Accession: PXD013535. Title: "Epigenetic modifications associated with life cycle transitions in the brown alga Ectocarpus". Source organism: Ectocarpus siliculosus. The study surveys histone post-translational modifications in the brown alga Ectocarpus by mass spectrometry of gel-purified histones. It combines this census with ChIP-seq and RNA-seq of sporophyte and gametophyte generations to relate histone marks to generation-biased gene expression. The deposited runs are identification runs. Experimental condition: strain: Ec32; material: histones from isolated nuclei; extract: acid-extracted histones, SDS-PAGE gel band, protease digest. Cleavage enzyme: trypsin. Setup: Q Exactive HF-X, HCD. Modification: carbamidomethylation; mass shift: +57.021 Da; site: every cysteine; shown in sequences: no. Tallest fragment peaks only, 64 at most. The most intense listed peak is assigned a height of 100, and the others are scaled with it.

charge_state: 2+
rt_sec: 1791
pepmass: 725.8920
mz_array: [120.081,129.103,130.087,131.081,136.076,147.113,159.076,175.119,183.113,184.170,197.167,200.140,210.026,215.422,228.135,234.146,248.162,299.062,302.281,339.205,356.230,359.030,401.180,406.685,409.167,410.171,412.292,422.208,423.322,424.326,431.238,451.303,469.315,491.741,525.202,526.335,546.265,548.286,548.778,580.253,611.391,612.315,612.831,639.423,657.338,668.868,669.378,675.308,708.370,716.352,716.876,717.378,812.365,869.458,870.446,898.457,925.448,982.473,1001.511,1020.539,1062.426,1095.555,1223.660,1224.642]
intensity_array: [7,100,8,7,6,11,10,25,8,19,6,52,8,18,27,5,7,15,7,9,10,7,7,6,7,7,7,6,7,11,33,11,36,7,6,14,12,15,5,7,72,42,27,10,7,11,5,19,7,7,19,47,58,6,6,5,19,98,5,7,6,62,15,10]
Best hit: NLKLGIHEDAANR - 99%
PTMs: none
Monoisotopic mass: 1449.7688 Da
Backbone bonds with an ion: 10 of 12
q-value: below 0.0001
Stretches of unproven order: A10-N12
Interpreted peaks:
175.119	y1
431.238	y4
546.265	y5
675.308	y6
812.365	y7
406.685	y7++
925.448	y8
982.473	y9
491.741	y9++
1095.555	y10
548.286	y10++
1223.660	y11
668.868	y12++
228.135	b2
356.230	b3
469.315	b4
526.335	b5
639.423	b6
1020.539	b9
339.205	b3-NH3
451.303	b4-H2O
200.140	a2
717.378	p-NH3++
412.292	int LKLG